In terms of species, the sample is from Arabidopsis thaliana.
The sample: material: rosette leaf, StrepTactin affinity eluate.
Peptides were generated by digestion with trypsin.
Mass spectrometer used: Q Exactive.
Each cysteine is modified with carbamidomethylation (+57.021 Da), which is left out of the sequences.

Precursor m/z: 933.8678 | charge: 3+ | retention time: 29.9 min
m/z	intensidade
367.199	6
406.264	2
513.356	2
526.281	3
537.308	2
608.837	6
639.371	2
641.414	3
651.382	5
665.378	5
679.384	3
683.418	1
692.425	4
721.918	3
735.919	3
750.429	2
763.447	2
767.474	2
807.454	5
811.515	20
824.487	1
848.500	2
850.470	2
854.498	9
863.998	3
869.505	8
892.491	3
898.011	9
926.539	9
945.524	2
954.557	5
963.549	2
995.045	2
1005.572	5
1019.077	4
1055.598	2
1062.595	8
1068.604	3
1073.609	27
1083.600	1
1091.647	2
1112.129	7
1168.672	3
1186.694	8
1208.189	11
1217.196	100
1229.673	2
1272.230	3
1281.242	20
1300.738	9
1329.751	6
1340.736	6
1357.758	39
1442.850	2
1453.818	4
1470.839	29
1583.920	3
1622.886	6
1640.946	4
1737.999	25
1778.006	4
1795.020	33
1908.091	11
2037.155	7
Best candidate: THKPLSVELGPGILGNIFDGIQRPLK
Posterior probability: 99%
Not ruled out: none
Elemental formula: C128H211N35O35
Monoisotopic mass: 2798.5807 Da
Precursor mass error: +0.3 ppm
Share of listed intensity explained: 92%
Backbone bonds with an ion: 20 of 25
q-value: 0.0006
Protein match: V-type proton ATPase catalytic subunit A (VHA-A, O23654)
Location: 85-110
Protein's organism: Arabidopsis thaliana
Ion assignments: 513.356: y4+, 641.414: y5+, 811.515: y7+, 406.264: y7++, 926.539: y8+, 1073.609: y9+, 537.308: y9++, 1186.694: y10+, 1300.738: y11+, 1357.758: y12+, 679.384: y12++, 1470.839: y13+, 735.919: y13++, 1583.920: y14+, 1640.946: y15+, 1737.999: y16+, 869.505: y16++, 1795.020: y17+, 898.011: y17++, 1908.091: y18+, 954.557: y18++, 2037.155: y19+, 1019.077: y19++, 1068.604: y20++, 1112.129: y21++, 1168.672: y22++, 1217.196: y23++, 1281.242: y24++, 854.498: y24+++, 763.447: b7+, 892.491: b8+, 1005.572: b9+, 1062.595: b10+, 608.837: b12++, 1329.751: b13+, 665.378: b13++, 1442.850: b14+, 721.918: b14++, 750.429: b15++, 807.454: b16++, 863.998: b17++, 995.045: b19++, 1055.598: y9-H2O+, 1340.736: y12-NH3+, 1453.818: y13-NH3+, 1778.006: y17-NH3+, 1208.189: y23-H2O++, 1272.230: y24-H2O++, 639.371: int PLSVEL